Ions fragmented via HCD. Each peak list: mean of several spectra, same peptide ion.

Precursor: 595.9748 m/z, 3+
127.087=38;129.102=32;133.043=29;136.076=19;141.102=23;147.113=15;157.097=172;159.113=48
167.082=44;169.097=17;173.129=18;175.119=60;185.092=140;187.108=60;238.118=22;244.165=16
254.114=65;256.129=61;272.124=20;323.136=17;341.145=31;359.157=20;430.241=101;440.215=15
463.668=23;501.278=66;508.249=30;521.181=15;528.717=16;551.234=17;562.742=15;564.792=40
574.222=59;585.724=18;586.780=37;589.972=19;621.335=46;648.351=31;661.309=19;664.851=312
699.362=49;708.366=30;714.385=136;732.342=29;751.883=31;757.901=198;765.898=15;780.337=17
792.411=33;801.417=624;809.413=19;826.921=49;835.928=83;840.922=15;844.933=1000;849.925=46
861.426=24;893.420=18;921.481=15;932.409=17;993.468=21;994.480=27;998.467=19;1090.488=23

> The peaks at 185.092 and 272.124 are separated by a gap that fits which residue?
That is a gap of 87.032, so it matches serine (S) (residue mass 87.032).

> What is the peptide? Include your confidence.
PSSSVSLLC(cam)RPVC(cam)RPA
Match probability: 99%

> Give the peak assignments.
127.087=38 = ?;129.102=32 = ?;133.043=29 = imm(C(cam));136.076=19 = ?;141.102=23 = ?;147.113=15 = ?;157.097=172 = a2;159.113=48 = ?
167.082=44 = b2-H2O;169.097=17 = y2-H2O;173.129=18 = ?;175.119=60 = ?;185.092=140 = b2;187.108=60 = y2;238.118=22 = ?;244.165=16 = ?
254.114=65 = b3-H2O;256.129=61 = ?;272.124=20 = b3;323.136=17 = ?;341.145=31 = b4-H2O;359.157=20 = b4;430.241=101 = ?;440.215=15 = b5-H2O
463.668=23 = ?;501.278=66 = ?;508.249=30 = y8^2;521.181=15 = ?;528.717=16 = ?;551.234=17 = ?;562.742=15 = ?;564.792=40 = y9^2
574.222=59 = ?;585.724=18 = ?;586.780=37 = ?;589.972=19 = precursor-H2O^3;621.335=46 = y10^2;648.351=31 = ?;661.309=19 = ?;664.851=312 = y11^2
699.362=49 = y6;708.366=30 = ?;714.385=136 = y12^2;732.342=29 = ?;751.883=31 = ?;757.901=198 = y13^2;765.898=15 = ?;780.337=17 = ?
792.411=33 = y14-H2O^2;801.417=624 = y14^2;809.413=19 = ?;826.921=49 = ?;835.928=83 = y15-H2O^2;840.922=15 = ?;844.933=1000 = y15^2;849.925=46 = ?
861.426=24 = ?;893.420=18 = ?;921.481=15 = ?;932.409=17 = ?;993.468=21 = ?;994.480=27 = ?;998.467=19 = y8-NH3;1090.488=23 = ?

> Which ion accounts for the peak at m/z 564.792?
m/z: 564.792 | Ion: y9^2 | Description: the last 9 residues (LCRPVCRPA), charge 2+

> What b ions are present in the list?
b2, b3 and b4.

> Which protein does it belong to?
Keratin-associated protein 10-8 (KRTAP10-8, P60410), residues 205 to 220 (shared; other genes: 5).

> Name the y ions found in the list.
y2, y6, y8, y9, y10, y11, y12, y13, y14 and y15.